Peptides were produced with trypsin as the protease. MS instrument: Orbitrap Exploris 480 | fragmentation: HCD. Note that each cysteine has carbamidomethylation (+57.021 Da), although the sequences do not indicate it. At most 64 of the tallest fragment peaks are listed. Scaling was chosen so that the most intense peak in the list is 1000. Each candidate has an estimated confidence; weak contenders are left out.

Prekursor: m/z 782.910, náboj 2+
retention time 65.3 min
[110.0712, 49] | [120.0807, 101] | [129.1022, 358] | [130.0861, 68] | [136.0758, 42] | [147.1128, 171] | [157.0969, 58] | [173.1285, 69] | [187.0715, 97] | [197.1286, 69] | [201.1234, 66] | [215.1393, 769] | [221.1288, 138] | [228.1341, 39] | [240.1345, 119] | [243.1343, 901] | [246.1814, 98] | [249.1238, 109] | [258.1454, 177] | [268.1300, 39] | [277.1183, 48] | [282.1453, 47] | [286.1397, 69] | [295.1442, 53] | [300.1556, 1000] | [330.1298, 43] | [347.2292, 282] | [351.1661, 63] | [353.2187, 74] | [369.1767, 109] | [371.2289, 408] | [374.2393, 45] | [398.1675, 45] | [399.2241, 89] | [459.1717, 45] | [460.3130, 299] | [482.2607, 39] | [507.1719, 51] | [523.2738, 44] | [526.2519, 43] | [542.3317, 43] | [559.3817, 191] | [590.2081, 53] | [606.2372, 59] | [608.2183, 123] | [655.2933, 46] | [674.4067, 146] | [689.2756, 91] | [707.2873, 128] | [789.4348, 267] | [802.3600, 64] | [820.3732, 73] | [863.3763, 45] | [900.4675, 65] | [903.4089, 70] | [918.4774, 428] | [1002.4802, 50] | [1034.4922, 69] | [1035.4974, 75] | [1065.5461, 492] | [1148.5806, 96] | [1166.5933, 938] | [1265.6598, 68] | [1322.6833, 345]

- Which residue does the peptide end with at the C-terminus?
  K, that is, lysine.

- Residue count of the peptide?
  14 residues in total.

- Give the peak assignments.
  imm(F): 120.0807
y1-H2O: 129.1022
y1-NH3: 130.0861
y1: 147.1128
GV internal: 157.0969
VT-CO internal: 173.1285
EG internal: 187.0715
VT internal: 201.1234
a2: 215.1393
TF-CO internal: 221.1288
GVT-H2O internal: 240.1345
b2: 243.1343
y2: 246.1814
TF internal: 249.1238
GVT internal: 258.1454
EGV-H2O internal: 268.1300
FE internal: 277.1183
b3-H2O: 282.1453
EGV internal: 286.1397
b3: 300.1556
DDV internal: 330.1298
y3: 347.2292
a4: 371.2289
b4: 399.2241
EDDV internal: 459.1717
y4: 460.3130
b5-H2O: 482.2607
FEDD internal: 507.1719
y5: 559.3817
y6: 674.4067
y7: 789.4348
y8-H2O: 900.4675
y8: 918.4774
y9: 1065.5461
y10-H2O: 1148.5806
y10: 1166.5933
y11: 1265.6598
y12: 1322.6833

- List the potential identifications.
  LEGVTFEDDVLTVK (confidence 99%)

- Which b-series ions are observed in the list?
  b2, b3 and b4.

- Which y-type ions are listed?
  y1, y2, y3, y4, y5, y6, y7, y8, y9, y10, y11 and y12.

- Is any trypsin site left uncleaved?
  None were missed.

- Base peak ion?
  m/z 300.1556: b3, the first 3 residues (LEG), charge 1+.